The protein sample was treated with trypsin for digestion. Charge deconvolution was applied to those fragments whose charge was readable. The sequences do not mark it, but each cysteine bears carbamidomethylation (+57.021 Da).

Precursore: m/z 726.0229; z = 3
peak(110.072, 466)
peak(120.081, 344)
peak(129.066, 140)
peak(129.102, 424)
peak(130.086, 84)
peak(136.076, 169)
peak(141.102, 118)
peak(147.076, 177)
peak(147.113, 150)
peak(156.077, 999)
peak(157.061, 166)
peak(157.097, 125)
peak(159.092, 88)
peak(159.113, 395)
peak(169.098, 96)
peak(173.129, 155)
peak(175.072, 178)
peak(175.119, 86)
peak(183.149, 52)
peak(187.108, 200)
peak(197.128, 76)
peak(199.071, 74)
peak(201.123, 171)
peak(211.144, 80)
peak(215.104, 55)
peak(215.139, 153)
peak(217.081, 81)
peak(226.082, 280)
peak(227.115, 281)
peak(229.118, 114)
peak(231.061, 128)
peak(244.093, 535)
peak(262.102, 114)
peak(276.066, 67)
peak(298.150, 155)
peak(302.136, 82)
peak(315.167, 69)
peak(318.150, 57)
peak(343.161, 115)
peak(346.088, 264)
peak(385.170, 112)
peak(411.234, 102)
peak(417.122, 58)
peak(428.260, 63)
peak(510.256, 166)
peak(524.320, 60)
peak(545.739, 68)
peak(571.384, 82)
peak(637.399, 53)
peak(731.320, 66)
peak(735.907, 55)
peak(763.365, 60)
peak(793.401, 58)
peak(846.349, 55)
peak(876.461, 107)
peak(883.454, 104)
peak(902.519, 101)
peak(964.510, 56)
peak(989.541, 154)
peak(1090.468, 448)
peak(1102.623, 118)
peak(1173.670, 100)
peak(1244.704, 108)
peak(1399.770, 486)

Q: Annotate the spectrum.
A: 110.072 = Imm-H, 147.076 = a2, 156.077 = y1, 157.061 = b2-H2O, 175.072 = b2, 227.115 = y2, 244.093 = b3-H2O, 262.102 = b3, 298.150 = y3, 302.136 = int. SVD, 343.161 = b4-H2O, 346.088 = int. DDD, 385.170 = int. PATD, 411.234 = y4, 417.122 = int. DDDA, 524.320 = y5, 637.399 = y6, 735.907 = y14++, 902.519 = y8, 1399.770 = y13

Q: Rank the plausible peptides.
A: SSSVDDDAPATDLHQLLLAAH
Posterior probability: 0.99

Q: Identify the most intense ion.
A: That's y1 at m/z 156.077, in other words the last residue (H), charge 1+.

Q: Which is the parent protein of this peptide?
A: Uncharacterized protein LOC118276831 isoform X1 (LOC118276831, A0A9R0E061, Spodoptera frugiperda), residues 1516 to 1536.

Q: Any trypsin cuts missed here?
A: No.

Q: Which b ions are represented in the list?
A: b2 and b3.